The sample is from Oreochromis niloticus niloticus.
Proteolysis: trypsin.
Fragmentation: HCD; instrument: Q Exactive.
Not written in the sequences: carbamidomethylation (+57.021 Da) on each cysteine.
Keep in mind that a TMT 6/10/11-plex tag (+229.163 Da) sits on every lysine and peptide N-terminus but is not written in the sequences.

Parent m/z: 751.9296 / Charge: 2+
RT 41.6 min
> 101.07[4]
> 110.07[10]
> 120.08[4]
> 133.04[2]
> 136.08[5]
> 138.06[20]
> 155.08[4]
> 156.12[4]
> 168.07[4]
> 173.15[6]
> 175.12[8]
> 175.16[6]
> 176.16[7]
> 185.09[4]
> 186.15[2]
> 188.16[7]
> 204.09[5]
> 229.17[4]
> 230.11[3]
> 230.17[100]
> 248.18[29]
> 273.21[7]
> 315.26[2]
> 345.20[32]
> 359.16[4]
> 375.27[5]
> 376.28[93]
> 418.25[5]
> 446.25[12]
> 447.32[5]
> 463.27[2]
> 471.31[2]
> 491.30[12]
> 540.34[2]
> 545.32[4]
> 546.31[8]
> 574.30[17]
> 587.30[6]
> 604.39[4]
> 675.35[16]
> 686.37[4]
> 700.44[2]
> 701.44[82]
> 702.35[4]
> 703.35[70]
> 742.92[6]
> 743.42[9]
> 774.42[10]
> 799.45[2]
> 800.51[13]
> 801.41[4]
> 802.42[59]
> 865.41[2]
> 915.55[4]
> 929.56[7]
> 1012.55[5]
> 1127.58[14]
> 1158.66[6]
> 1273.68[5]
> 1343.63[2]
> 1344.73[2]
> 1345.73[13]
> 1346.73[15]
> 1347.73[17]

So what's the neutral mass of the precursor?
Taking the proton mass 1.00728 off the m/z and then multiplying by 2 gives 1501.845 Da.

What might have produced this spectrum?
DTQEVPLDK, probability 0.99

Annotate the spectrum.
- y1, 376.28
- y2, 491.30
- y3, 604.39
- y4, 701.44
- y5, 800.51
- y6, 929.56
- y8, 1158.66
- b1, 345.20
- b2, 446.25
- b3, 574.30
- b4, 703.35
- b5, 802.42
- b7, 1012.55
- b8, 1127.58
- a2, 418.25
- a3, 546.31
- a4, 675.35
- a5, 774.42
- precursor-H2O²⁺, 742.92
- precursor-NH3²⁺, 743.42
- int TQ, 230.11
- int TQE, 359.16
- imm Q, 101.07
- tag ion, 230.17

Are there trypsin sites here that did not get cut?
None were missed.